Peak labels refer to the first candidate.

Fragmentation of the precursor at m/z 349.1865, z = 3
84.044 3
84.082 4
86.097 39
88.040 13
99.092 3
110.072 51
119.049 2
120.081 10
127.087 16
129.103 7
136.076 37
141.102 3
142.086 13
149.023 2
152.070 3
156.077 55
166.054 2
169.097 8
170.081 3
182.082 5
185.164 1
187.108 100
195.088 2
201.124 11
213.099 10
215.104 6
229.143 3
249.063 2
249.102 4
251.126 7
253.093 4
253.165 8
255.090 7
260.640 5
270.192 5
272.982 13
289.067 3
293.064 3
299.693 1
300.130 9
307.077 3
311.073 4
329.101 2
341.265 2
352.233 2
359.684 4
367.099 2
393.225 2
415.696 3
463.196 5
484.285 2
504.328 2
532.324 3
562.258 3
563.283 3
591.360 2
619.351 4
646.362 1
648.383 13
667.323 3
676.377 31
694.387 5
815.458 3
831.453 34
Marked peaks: 156.077 -> y1+, 213.099 -> y2+, 300.130 -> y3+, 463.196 -> y4+, 562.258 -> y5+, 359.684 -> y6++, 831.453 -> y7+, 215.104 -> b2+, 484.285 -> b4+, 195.088 -> y2-H2O+, 88.040 -> a1+, 187.108 -> a2+, 270.192 -> internal IR, 532.324 -> internal IRVY, 86.097 -> immonium L/I, 110.072 -> immonium H, 136.076 -> immonium Y
Potential peptides:
  DVIRVYSGH, 0.99
Modified residues: none | Monoisotopic mass: 1044.5352 Da

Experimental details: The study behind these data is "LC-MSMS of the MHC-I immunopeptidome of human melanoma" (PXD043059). Source species: Homo sapiens. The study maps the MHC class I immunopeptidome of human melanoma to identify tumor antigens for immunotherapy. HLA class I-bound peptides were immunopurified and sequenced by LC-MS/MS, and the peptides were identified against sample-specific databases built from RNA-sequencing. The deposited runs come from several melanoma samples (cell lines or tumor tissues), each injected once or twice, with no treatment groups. Sample details: extract: MHC class I immunoprecipitated peptides. Protease digestion: not performed. What were the spectra measured on? orbitrap.